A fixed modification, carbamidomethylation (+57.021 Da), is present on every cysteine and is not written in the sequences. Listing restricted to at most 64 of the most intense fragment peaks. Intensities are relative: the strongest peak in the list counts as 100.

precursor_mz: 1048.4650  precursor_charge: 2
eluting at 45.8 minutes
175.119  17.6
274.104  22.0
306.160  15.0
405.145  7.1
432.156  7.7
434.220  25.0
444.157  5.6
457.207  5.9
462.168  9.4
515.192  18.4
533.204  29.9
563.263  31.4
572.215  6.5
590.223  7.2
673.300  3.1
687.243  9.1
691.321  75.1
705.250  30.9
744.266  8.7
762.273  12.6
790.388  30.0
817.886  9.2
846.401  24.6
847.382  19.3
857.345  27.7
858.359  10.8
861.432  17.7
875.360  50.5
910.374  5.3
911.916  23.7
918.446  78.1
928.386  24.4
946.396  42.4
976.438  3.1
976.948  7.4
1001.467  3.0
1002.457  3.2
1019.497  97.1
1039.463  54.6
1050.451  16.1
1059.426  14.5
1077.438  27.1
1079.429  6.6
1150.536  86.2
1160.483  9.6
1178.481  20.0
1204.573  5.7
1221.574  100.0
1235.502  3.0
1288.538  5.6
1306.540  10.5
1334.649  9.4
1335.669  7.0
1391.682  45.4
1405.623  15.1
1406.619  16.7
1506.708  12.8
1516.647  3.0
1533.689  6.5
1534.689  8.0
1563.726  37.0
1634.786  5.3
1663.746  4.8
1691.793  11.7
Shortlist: {"SGEMGAGDGLAMTGAVQEQMR": "confident, 99%"}
PTMs: none
Precursor mass error: +1.0 ppm
From protein: CDC42 small effector protein 1 (CDC42SE1, Q9NRR8)
Residues: 44-64
Measured neutral mass: 2094.915 Da
Stretches of unproven order: S1-G2
Ion assignments: y1 +R = 175.12 | y2 +M = 306.16 | y3 +Q = 434.22 | y4 +E = 563.26 | y5 +Q = 691.32 | y6 +V = 790.39 | y7 +A = 861.43 | y8 +G = 918.45 | y9 +T = 1019.50 | y10 +M = 1150.54 | y11 +A = 1221.57 | y12 +L = 1334.65 | y13 +G = 1391.68 | y14 +D = 1506.71 | y15 +G = 1563.73 | y16²⁺ +A = 817.89 | y17 +G = 1691.79 | y17²⁺ = 846.40 | y18²⁺ +M = 911.92 | y19²⁺ +E = 976.44 | b3 +SGE = 274.10 | b4 +M = 405.15 | b5 +G = 462.17 | b6 +A = 533.20 | b7 +G = 590.22 | b8 +D = 705.25 | b9 +G = 762.27 | b10 +L = 875.36 | b11 +A = 946.40 | b12 +M = 1077.44 | b13 +T = 1178.48 | b14 +G = 1235.50 | b15 +A = 1306.54 | b16 +V = 1405.62 | b5-H2O = 444.16 | b6-H2O = 515.19 | b7-H2O = 572.22 | b8-H2O = 687.24 | b9-H2O = 744.27 | b10-H2O = 857.35 | b11-H2O = 928.39 | b12-H2O = 1059.43 | b13-H2O = 1160.48 | b15-H2O = 1288.54 | b17-NH3 = 1516.65 | p-H2O²⁺ = 1039.46 | b16+i = 1406.62

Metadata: Source species: Homo sapiens. Fragmentation was carried out by HCD.